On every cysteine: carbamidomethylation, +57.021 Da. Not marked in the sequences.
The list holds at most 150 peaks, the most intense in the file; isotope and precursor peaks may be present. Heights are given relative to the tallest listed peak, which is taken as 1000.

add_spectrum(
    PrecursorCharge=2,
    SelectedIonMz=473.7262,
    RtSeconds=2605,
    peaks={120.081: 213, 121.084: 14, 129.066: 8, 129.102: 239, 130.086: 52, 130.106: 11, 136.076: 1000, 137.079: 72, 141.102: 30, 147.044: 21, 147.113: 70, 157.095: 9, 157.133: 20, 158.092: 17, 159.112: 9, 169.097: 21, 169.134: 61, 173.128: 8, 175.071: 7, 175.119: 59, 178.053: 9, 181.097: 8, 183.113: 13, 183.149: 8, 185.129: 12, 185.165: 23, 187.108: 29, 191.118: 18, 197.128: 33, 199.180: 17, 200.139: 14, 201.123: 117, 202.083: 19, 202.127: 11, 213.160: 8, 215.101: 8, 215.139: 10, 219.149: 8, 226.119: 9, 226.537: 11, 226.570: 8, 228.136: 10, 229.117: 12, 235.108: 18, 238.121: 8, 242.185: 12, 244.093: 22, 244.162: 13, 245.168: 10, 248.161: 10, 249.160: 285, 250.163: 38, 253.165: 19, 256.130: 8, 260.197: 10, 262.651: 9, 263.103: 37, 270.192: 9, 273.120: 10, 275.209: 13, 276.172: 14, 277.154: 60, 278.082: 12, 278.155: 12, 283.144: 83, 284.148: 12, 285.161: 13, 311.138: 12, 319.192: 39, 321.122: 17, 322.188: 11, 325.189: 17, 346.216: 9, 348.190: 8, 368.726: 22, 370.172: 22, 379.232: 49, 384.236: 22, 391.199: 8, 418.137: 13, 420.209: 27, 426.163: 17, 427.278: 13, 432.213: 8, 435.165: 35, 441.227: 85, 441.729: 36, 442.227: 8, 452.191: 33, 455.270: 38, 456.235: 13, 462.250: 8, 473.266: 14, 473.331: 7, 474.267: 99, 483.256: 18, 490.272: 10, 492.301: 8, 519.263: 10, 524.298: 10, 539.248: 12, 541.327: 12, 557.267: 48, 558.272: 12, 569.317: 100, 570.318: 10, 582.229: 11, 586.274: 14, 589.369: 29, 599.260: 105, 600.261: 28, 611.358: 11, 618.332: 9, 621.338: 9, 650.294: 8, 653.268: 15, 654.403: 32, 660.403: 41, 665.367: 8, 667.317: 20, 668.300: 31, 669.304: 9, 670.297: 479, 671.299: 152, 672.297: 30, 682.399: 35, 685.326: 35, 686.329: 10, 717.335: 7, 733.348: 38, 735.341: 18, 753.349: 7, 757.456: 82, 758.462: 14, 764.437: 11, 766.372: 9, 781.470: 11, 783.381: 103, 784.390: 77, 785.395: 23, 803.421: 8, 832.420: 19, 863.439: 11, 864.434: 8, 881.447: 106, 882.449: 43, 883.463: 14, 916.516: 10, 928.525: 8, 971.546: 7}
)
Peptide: YLAFNM[Dioxidation]R
Confidence in the match: 0.90
Modifications: dioxidation on M6
Chemical formula: C42H63N11O12S
Intensity explained: 51%
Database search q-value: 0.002
Neutral mass: 945.438 Da
Order not fixed by the main ion series: N5-M6
Fragment ions:
136.076: Imm-Y
670.297: y5
249.160: a2
120.081: Imm-F
671.299: y5 isotope
599.260: y4
783.381: y6
784.390: y6 isotope
137.079: Imm-Y isotope
277.154: b2
175.119: y1
250.163: a2 isotope
435.165: y3-NH3
452.191: y3
672.297: y5 2nd isotope
600.261: y4 isotope
785.395: y6 2nd isotope
157.133: internal LA-CO
321.122: y2-NH3
158.092: y1-NH3
653.268: y5-NH3
121.084: Imm-F isotope
185.129: internal LA
278.082: internal NM[Dioxidation]
278.155: b2 isotope
582.229: y4-NH3
348.190: b3

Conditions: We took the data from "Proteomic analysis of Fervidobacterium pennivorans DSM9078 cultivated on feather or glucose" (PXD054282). Organism: Fervidobacterium pennivorans DSM 9078. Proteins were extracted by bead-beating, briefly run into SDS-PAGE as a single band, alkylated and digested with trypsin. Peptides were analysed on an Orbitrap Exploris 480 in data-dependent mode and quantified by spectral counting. Recorded for this sample: strain: DSM 9078; genome: CP003260. Digest: trypsin. Acquired on Orbitrap Exploris 480.